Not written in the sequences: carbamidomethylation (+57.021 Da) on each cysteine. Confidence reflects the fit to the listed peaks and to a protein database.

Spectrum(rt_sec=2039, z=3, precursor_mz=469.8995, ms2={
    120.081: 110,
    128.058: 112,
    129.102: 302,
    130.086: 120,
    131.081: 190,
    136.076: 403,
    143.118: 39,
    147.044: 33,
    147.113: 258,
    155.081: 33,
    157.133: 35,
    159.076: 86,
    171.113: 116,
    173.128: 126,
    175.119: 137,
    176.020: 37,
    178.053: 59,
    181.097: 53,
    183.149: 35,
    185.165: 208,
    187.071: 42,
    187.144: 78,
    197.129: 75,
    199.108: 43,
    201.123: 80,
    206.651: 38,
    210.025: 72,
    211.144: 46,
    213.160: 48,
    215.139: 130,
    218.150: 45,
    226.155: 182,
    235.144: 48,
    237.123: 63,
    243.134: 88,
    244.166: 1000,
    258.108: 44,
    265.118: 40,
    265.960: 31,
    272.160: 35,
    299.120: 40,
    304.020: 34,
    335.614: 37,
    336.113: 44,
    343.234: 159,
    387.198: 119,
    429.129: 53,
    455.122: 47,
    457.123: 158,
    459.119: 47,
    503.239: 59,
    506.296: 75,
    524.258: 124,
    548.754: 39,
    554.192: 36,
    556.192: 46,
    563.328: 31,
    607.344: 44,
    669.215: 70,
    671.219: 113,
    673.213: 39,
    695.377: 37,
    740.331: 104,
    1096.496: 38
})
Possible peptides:
#1 PTLGEAVTDHPDR	more likely than not
Precursor neutral mass: 1406.677 Da
Labelled peaks: 171.113 [a2], 175.119 [y1], 181.097 [b2-H2O], 199.108 [b2], 387.198 [y3], 524.258 [y4], 548.754 [y10(2+)], 740.331 [y6], 1096.496 [y10]

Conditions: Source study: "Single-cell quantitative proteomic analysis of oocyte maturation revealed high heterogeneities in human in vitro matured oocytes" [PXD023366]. Sample source (organism): Homo sapiens. Sample details: material: oocyte (single cell); time: germinal vesicle stage; treatment: none (immature). The sample was digested using trypsin. Instrument used: Q Exactive HF. Fragmentation used: HCD.